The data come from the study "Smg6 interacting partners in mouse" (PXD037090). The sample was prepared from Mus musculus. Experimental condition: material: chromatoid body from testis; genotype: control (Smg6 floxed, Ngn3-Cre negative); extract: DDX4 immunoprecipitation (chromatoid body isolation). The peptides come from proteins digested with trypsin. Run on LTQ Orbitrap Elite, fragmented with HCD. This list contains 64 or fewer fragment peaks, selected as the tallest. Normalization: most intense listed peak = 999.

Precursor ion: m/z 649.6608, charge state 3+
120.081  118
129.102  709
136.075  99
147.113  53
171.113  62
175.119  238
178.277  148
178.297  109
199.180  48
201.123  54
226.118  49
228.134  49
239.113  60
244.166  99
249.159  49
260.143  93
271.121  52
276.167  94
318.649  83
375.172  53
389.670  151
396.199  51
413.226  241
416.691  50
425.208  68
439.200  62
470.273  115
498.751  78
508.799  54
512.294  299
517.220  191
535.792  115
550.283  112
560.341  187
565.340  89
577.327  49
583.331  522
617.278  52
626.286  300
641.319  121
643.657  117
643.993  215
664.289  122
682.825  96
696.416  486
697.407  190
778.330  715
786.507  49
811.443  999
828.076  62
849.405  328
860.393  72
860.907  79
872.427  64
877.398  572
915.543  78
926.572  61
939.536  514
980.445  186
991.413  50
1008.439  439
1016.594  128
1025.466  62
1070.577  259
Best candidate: MRNDFNVMKDLAVHTR - 0.99
Elemental formula: C82H135N27O24S2
Intensity explained: 71%
Taxon: Mus musculus
Measured neutral mass: 1945.961 Da
Residues whose order the peaks leave open: M1-D4
Explained peaks: 811.443 y7 | 778.330 b6 | 877.398 b7 | 583.331 y5 | 939.536 y8 | 696.416 y6 | 1008.439 b8 | 849.405 a7 | 626.286 b10^2 | 512.294 y4 | 1070.577 y9 | 413.226 y3 | 175.119 y1 | 643.993 precursor-H2O^3 iso1 | 517.220 b4 | 980.445 a8 | 389.670 b6^2 | 664.289 b5 | 120.081 F immonium | 643.657 precursor-H2O^3 | 470.273 y8^2 | 535.792 y9^2 | 682.825 b11^2 | 276.167 y2 | 260.143 internal-MK | 439.200 b7^2 | 171.113 internal-AV | 239.113 internal-HT | 375.172 internal-MKD | 271.121 b2-NH3 | 617.278 b10-H2O^2 | 396.199 y3-NH3 | 991.413 b8-NH3